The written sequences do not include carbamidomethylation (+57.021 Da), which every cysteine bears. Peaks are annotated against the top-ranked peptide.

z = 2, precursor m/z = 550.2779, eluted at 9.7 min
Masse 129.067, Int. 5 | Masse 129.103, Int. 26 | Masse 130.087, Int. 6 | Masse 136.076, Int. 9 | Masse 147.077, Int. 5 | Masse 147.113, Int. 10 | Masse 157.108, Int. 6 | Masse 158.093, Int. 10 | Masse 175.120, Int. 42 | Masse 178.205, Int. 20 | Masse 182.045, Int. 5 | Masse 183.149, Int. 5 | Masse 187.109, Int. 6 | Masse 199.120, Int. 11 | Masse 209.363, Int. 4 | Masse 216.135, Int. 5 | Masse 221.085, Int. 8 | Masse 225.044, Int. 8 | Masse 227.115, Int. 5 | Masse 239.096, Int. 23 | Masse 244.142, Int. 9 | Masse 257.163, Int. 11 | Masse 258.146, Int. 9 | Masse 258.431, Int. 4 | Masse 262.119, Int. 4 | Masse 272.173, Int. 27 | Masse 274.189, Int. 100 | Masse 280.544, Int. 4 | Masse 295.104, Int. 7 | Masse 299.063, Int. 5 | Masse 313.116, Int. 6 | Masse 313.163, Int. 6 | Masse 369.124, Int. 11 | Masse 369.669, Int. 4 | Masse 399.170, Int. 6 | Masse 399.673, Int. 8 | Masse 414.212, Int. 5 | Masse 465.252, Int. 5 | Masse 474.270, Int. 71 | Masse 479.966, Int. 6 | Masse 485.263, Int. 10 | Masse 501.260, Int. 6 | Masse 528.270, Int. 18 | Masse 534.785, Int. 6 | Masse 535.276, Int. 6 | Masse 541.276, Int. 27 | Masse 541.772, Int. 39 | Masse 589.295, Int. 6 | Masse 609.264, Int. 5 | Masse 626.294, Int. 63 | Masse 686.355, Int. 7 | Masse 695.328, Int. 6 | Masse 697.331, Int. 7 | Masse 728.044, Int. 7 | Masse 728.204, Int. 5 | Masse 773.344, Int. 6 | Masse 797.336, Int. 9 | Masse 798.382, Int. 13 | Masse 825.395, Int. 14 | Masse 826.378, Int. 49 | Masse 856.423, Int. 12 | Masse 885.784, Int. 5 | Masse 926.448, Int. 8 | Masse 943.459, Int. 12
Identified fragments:
* 157.108 = y(1)-H2O
* 158.093 = y(1)-NH3
* 175.120 = y(1)
* 414.212 = b(3)
* 474.270 = y(4)
* 541.276 = p-H2O²⁺
* 541.772 = p-NH3²⁺
* 589.295 = y(5)
* 609.264 = b(5)-NH3
* 626.294 = b(5)
* 686.355 = y(6)
* 697.331 = b(6)
Putative peptide: QREPDADIR, 0.90
Molecular formula: C44H74N16O17 | Mass error: -0.5 ppm | Matched intensity: 33% | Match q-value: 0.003 | Precursor neutral mass: 1098.541 Da | Stretches of unproven order: Q1-E3, D7-I8

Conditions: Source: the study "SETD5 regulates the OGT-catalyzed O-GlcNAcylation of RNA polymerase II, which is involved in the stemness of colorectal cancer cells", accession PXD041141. The sample was taken from Homo sapiens. The sample: material: cells; genotype: overexpression of Flag-tagged SETD5 and OGT; treatment: Thiamet-G (OGA inhibitor); extract: anti-FLAG immunoprecipitation, SETD5 gel band in-gel tryptic digest. Cleaved with trypsin. Peptides were fragmented with HCD and the spectra were recorded on Orbitrap Fusion Lumos.